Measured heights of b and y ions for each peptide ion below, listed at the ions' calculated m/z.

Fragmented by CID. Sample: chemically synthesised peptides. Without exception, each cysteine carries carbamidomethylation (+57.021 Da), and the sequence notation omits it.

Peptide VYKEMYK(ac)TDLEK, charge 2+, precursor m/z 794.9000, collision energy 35
263.139 = 3 (b2), 276.155 = 5 (y2), 388.213 = 1 (y6^2+), 389.239 = 18 (y3), 391.234 = 4 (b3), 469.745 = 1 (y7^2+),
504.266 = 13 (y4), 520.277 = 25 (b4), 535.265 = 6 (y8^2+), 543.270 = 2 (b8^2+), 600.784 = 1 (b9^2+), 605.314 = 27 (y5),
651.317 = 13 (b5), 657.326 = 3 (b10^2+), 663.834 = 100 (y10^2+), 721.847 = 6 (b11^2+), 745.366 = 30 (y11^2+), 775.420 = 32 (y6),
814.380 = 11 (b6), 938.483 = 52 (y7), 984.486 = 20 (b7), 1069.523 = 62 (y8), 1085.534 = 9 (b8), 1198.566 = 79 (y9),
1200.561 = 21 (b9), 1313.645 = 11 (b10), 1326.661 = 18 (y10), 1442.687 = 14 (b11)

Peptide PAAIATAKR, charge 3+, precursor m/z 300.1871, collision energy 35
169.097 = 15 (b2), 175.119 = 6 (y1), 187.629 = 3 (y3^2+), 238.153 = 6 (y4^2+), 240.134 = 6 (b3), 273.672 = 8 (y5^2+),
303.214 = 2 (y2), 330.214 = 11 (y6^2+), 353.218 = 6 (b4), 365.732 = 55 (y7^2+), 374.251 = 11 (y3), 401.251 = 100 (y8^2+),
424.255 = 5 (b5), 475.299 = 8 (y4), 546.336 = 6 (y5)

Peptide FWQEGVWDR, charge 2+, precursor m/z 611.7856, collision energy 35
175.119 = 4 (y1), 290.146 = 8 (y2), 334.155 = 42 (b2), 445.212 = 6 (y7^2+), 462.214 = 13 (b3), 476.225 = 39 (y3),
538.251 = 11 (y8^2+), 575.294 = 7 (y4), 591.256 = 22 (b4), 632.315 = 40 (y5), 648.278 = 3 (b5), 747.346 = 19 (b6),
761.358 = 50 (y6), 889.416 = 100 (y7), 933.425 = 7 (b7), 1048.452 = 5 (b8), 1075.496 = 2 (y8)

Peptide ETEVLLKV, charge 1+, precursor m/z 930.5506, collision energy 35
359.265 = 17 (y3), 360.140 = 13 (b3), 459.209 = 24 (b4), 472.349 = 20 (y4), 571.418 = 25 (y5), 572.293 = 96 (b5),
685.377 = 100 (b6), 700.460 = 8 (y6), 801.508 = 13 (y7), 813.472 = 33 (b7)

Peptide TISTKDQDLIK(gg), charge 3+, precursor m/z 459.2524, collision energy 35
187.624 = 16 (y2^2+), 215.139 = 9 (b2), 261.156 = 7 (y1), 374.240 = 5 (y2), 487.324 = 2 (y3), 501.759 = 3 (b9^2+),
537.793 = 1 (y8^2+), 558.301 = 2 (b10^2+), 581.309 = 100 (y9^2+)

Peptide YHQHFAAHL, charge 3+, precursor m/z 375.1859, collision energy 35
132.102 = 13 (y1), 279.655 = 53 (y5^2+), 283.627 = 52 (b4^2+), 301.130 = 63 (b2), 340.198 = 20 (y3), 348.185 = 10 (y6^2+),
357.161 = 23 (b5^2+), 392.680 = 15 (b6^2+), 411.235 = 53 (y4), 412.214 = 39 (y7^2+), 428.198 = 13 (b7^2+), 429.188 = 11 (b3),
480.744 = 100 (y8^2+), 496.728 = 76 (b8^2+), 558.303 = 39 (y5), 566.247 = 33 (b4), 695.362 = 5 (y6), 784.353 = 1 (b6),
855.390 = 9 (b7)

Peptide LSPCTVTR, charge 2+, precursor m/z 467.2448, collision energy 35
201.123 = 5 (b2), 367.187 = 100 (y6^2+), 410.703 = 2 (y7^2+), 458.207 = 13 (b4), 733.366 = 14 (y6)

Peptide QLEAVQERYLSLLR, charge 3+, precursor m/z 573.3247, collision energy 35
201.147 = 2 (y3^2+), 242.150 = 1 (b2), 401.287 = 2 (y3), 460.787 = 11 (y7^2+), 488.319 = 17 (y4), 525.309 = 16 (y8^2+),
589.338 = 46 (y9^2+), 601.403 = 6 (y5), 638.872 = 35 (y10^2+), 674.391 = 26 (y11^2+), 738.912 = 100 (y12^2+), 764.466 = 5 (y6),
795.454 = 2 (y13^2+)

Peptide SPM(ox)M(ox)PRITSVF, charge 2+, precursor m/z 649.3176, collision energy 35
265.155 = 8 (y2), 332.127 = 6 (b3), 352.187 = 2 (y3), 366.662 = 1 (b6^2+), 410.240 = 2 (y7^2+), 423.204 = 3 (b7^2+),
453.234 = 3 (y4), 473.728 = 10 (b8^2+), 479.163 = 13 (b4), 483.758 = 5 (y8^2+), 517.244 = 21 (b9^2+), 557.275 = 13 (y9^2+),
566.318 = 57 (y5), 566.778 = 100 (b10^2+), 576.216 = 3 (b5), 605.802 = 13 (y10^2+), 722.420 = 1 (y6), 732.317 = 5 (b6),
819.472 = 27 (y7), 845.401 = 8 (b7), 946.448 = 11 (b8), 966.508 = 10 (y8), 1033.480 = 12 (b9), 1113.543 = 4 (y9),
1132.549 = 8 (b10)

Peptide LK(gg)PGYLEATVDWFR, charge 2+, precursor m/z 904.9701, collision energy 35
356.229 = 19 (b2), 508.267 = 4 (y3), 623.294 = 4 (y4), 673.367 = 2 (b5), 722.362 = 3 (y5), 727.359 = 23 (y12^2+),
786.451 = 3 (b6), 817.914 = 2 (b13^2+), 823.410 = 4 (y6), 848.428 = 6 (y13^2+), 894.447 = 2 (y7), 915.493 = 1 (b7),
986.531 = 2 (b8), 1023.489 = 4 (y8), 1087.578 = 1 (b9), 1136.573 = 5 (y9), 1186.647 = 2 (b10), 1299.637 = 1 (y10),
1301.674 = 3 (b11), 1453.711 = 100 (y12)